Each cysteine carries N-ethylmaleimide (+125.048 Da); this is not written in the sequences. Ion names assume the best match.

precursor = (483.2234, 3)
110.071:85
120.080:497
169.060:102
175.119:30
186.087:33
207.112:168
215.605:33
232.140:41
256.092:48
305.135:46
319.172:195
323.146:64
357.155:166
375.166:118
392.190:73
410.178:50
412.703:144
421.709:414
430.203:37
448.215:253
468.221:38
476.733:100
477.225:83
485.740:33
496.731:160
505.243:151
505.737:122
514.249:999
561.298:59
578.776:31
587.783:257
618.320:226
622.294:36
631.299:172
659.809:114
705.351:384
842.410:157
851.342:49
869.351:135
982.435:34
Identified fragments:
  175.12 y1
  232.14 y2
  319.17 y3
  448.22 y4
  561.30 y5
  618.32 y6
  705.35 y7
  842.41 y8
  421.71 y8 2+
  485.74 y9 2+
  514.25 y10 2+
  587.78 y11 2+
  392.19 y11 3+
  631.30 y12 2+
  659.81 y13 2+
  430.20 y4-H2O
  215.61 y4-H2O 2+
  412.70 y8-H2O 2+
  476.73 y9-H2O 2+
  505.24 y10-H2O 2+
  505.74 y10-NH3 2+
  578.78 y11-H2O 2+
  622.29 y12-H2O 2+
  169.06 b2-H2O
  256.09 b3-H2O
  869.35 b9-H2O
  982.44 b10-H2O
  186.09 internal GQ
  323.15 internal GQH
  410.18 internal GQHS
  110.07 immonium H
  120.08 immonium F
Proposed peptides:
1. EGSFGQHSGLESGR	99%
Modifications: none | Calculated monoisotopic mass: 1446.6488 Da | Intensity explained: 86% | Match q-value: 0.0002 | Stretches of unproven order: none

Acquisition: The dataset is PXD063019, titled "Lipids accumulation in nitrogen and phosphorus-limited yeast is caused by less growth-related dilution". The study covers Yarrowia lipolytica and Rhodotorula toruloides. Experimental condition: strain: IFO0880; material: cells; method: label-free data-dependent acquisition, Orbitrap Fusion Lumos. Digestion protease: trypsin. Fragmentation = HCD.